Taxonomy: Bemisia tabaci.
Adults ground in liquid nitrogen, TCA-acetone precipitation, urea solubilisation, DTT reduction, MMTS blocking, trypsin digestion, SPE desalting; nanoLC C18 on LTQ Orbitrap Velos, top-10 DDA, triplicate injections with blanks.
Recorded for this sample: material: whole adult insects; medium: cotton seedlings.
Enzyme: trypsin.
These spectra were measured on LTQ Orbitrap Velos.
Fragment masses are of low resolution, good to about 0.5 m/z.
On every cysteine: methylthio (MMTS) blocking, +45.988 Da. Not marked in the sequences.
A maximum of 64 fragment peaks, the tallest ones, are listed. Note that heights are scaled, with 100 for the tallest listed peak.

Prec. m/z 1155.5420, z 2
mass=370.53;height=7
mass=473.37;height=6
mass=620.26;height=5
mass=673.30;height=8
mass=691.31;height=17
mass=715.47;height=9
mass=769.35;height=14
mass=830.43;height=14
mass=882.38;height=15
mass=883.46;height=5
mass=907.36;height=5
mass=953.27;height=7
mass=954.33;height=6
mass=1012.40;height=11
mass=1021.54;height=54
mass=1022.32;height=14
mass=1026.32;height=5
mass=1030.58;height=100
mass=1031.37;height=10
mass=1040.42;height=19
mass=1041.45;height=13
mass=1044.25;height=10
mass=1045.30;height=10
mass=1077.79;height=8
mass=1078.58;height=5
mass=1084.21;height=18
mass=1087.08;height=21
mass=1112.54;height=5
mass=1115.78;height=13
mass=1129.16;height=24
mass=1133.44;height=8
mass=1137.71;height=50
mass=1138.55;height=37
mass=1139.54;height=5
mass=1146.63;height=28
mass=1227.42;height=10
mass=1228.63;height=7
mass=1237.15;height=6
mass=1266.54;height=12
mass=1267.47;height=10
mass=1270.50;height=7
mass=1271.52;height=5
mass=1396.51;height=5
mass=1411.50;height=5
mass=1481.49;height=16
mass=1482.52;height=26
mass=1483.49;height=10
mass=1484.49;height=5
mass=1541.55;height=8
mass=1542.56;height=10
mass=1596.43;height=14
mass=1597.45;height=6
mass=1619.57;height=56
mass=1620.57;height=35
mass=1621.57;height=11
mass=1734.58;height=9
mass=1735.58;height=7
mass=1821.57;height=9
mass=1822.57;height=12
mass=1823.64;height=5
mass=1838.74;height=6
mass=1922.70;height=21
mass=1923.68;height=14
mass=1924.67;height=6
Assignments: 473.37: y4, 620.26: y5, 673.30: b6-18, 691.31: b6, 769.35: y6, 882.38: y7, 883.46: y7 13C, 953.27: y8, 1021.54: y18-18(2+), 1026.32: b9-18, 1030.58: y18(2+), 1040.42: y9, 1041.45: y9 13C, 1044.25: b9, 1087.08: y19(2+), 1146.63: p-18(2+), 1266.54: y11, 1267.47: y11 13C, 1270.50: b11, 1271.52: b11 13C, 1482.52: y13, 1483.49: y13 13C, 1541.55: b14, 1619.57: y14, 1620.57: y14 13C, 1734.58: y15, 1735.58: y15 13C, 1821.57: y16, 1822.57: y16 13C, 1922.70: y17, 1923.68: y17 13C
Suggested sequence: HLHTSDHSEIISALCFSPNR (secure, 99%)
Modifications: only the fixed ones
Molecular formula: C98H152N30O31S2
Monoisotopic mass: 2309.0681 Da
Explained intensity: 60%
Backbone bonds with an ion: 14 of 19
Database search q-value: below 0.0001
Species: Bemisia tabaci
Order taken from the database: S8-E9, S17-R20